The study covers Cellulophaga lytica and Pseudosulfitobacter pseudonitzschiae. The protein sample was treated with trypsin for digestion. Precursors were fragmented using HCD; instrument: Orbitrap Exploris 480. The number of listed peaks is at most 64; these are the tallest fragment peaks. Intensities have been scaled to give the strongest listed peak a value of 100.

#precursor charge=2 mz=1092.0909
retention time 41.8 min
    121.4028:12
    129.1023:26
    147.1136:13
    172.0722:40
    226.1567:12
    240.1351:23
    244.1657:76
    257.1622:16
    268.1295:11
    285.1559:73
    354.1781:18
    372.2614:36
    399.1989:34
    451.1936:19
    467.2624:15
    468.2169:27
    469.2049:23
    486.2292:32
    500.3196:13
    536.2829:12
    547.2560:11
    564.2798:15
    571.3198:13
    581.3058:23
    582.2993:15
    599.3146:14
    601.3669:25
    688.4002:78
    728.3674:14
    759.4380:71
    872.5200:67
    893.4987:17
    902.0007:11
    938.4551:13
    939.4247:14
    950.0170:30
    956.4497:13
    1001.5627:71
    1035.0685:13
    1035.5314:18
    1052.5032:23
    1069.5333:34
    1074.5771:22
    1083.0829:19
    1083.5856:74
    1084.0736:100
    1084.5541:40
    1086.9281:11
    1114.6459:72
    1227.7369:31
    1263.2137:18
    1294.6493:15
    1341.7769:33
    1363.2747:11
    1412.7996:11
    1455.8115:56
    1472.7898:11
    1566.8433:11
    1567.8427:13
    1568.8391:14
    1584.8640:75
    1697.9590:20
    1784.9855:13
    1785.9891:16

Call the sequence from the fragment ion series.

Precursor at m/z 1092.0909 and 2+, hence neutral mass 2182.167 Da.

From the C-terminus, the y series, with water plus one proton (19.018) as its origin:
y1 147.1136: +128.0958 = K
y2 244.1657: +97.0521 = P
y3 372.2614: +128.0957 = K
y4 500.3196: +128.0582 = Q
y5 601.3669: +101.0473 = T
y6 688.4002: +87.0333 = S
y7 759.4380: +71.0378 = A
y8 872.5200: +113.0820 = L/I
y9 1001.5627: +129.0427 = E
y10 1114.6459: +113.0832 = L/I
y11 1227.7369: +113.0910 = L/I
y12 1341.7769: +114.0400 = N
y13 1455.8115: +114.0346 = N
y14 1584.8640: +129.0525 = E
y15 1697.9590: +113.0950 = L/I
y16 1784.9855: +87.0265 = S
Intact peptide (MH+) less the final y ion: 398.19 = residues not identified by this step

Take a proton (1.007) as the start and read the b series from the N-terminus:
b2 172.0722: +171.0649 = possibly G + N (order not shown)
b3 285.1559: +113.0837 = L/I
b4 399.1989: +114.0430 = N
b5 486.2292: +87.0303 = S
b6 599.3146: +113.0854 = L/I
b7 728.3674: +129.0528 = E
b9 956.4497: +228.0823 = possibly M + P, or N + N (order not shown)
b10 1069.5333: +113.0836 = L/I

Together the steps give {171.0649}LNSLENNLLELASTQKPK, with each open stretch written as its mass. Leu and Ile weigh the same, so both are written L.

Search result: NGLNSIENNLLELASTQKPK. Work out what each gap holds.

NG accounts for the 171.0649 gap (calc. 171.064).
The whole peptide comes to 2182.159 Da, against 2182.167 measured.

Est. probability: 0.99
Peaks accounted for: 129.1023 is y1-H2O | 147.1136 is y1 | 172.0722 is b2 | 226.1567 is y2-H2O | 244.1657 is y2 | 257.1622 is a3 | 268.1295 is b3-NH3 | 285.1559 is b3 | 372.2614 is y3 | 399.1989 is b4 | 468.2169 is b5-H2O | 469.2049 is b5-NH3 | 486.2292 is b5 | 500.3196 is y4 | 571.3198 is a6 | 581.3058 is b6-H2O | 599.3146 is b6 | 601.3669 is y5 | 688.4002 is y6 | 728.3674 is b7 | 759.4380 is y7 | 872.5200 is y8 | 939.4247 is b9-NH3 | 950.0170 is y17(2+) | 956.4497 is b9 | 1001.5627 is y9 | 1035.0685 is y19(2+) | 1052.5032 is b10-NH3 | 1069.5333 is b10 | 1083.0829 is precursor-H2O(2+) | 1083.5856 is precursor-NH3(2+) | 1114.6459 is y10 | 1227.7369 is y11 | 1341.7769 is y12 | 1455.8115 is y13 | 1566.8433 is y14-H2O | 1567.8427 is y14-NH3 | 1568.8391 is y14-NH3+i | 1584.8640 is y14 | 1697.9590 is y15 | 1784.9855 is y16 | 1785.9891 is y16+i